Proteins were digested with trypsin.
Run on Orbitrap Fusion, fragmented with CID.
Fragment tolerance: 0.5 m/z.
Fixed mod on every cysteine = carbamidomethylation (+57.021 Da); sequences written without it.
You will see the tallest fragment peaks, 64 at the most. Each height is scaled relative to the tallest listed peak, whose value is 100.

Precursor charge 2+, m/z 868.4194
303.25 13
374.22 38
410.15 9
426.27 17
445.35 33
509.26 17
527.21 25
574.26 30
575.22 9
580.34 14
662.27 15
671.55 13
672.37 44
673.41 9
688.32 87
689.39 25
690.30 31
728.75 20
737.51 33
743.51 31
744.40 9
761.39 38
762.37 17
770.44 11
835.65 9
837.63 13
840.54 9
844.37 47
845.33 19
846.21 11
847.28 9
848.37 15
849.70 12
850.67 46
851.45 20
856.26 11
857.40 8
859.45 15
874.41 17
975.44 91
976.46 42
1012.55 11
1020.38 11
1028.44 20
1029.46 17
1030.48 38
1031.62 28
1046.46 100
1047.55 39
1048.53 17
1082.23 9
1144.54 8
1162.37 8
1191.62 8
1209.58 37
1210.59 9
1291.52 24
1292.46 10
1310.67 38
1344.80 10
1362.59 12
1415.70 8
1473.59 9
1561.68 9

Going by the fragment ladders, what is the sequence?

The 2+ precursor at m/z 868.4194 corresponds to a neutral mass of 1734.824 Da.

Beginning at water plus a proton (19.018), read the y ions from the C-terminus:
y2 303.25: +284.23 = possibly F + H, or H + M(+15.99), or K/Q + R (order not shown)
y3 374.22: +70.97 = A
y4 445.35: +71.13 = A
y5 574.26: +128.91 = E
y6 688.32: +114.06 = N
y7 874.41: +186.09 = W
y8 975.44: +101.03 = T
y9 1046.46: +71.02 = A
y10 1209.58: +163.12 = Y
y11 1310.67: +101.09 = T
y12 1473.59: +162.92 = Y
Whole peptide (MH+) minus the last y ion: 262.24 = possibly D + F, or D + M(+15.99), or M + M, or V + Y (order not shown)

The b ions, taken from the N-terminus, build up from a proton (1.007):
b? 426.27: +425.26 = a gap (residues unknown)
b? 527.21: +100.94 = T
b? 690.30: +163.09 = Y
b? 761.39: +71.09 = A
b? 1162.37: +400.98 = a gap (residues unknown)
b? 1291.52: +129.15 = E
b? 1362.59: +71.07 = A
b? 1561.68: +199.09 = possibly A + K/Q (order not shown)
From the last b ion to the whole peptide (MH+, less water): 156.14 = R

Across the two ladders, b 1561.68 to the complement of y 303.25: 128.09 = K/Q

Partial sequence: <gap 262.24>YTYATWNEAA(K/Q)R.

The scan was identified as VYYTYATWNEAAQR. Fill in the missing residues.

262.24: VY, 262.132 by calculation
Calculated mass 1734.800 Da; observed 1734.824 Da.

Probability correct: 0.99
Fragment annotation: 1046.46 y9, 975.44 y8, 688.32 y6, 844.37 b7-H2O, 672.37 b5-H2O, 976.46 y8 iso1, 1047.55 y9 iso1, 761.39 b6, 1310.67 y11, 1030.48 b8-H2O, 374.22 y3, 1209.58 y10, 737.51 y12^2, 445.35 y4, 690.30 b5, 574.26 y5, 1031.62 b8-H2O iso1, 527.21 b4, 689.39 y6 iso1, 1291.52 b10, 1028.44 y9-H2O, 845.33 b7-H2O iso1, 426.27 b3, 762.37 b6 iso1, 874.41 y7, 509.26 b4-H2O, 662.27 a5, 859.45 prec-H2O^2, 303.25 y2, 1362.59 b11, 1292.46 b10 iso1, 1210.59 y10 iso1, 673.41 b5-H2O iso1, 1473.59 y12, 1561.68 b13, 575.22 y5 iso1, 1162.37 b9, 1415.70 b12-H2O, 1144.54 b9-H2O, 1191.62 y10-H2O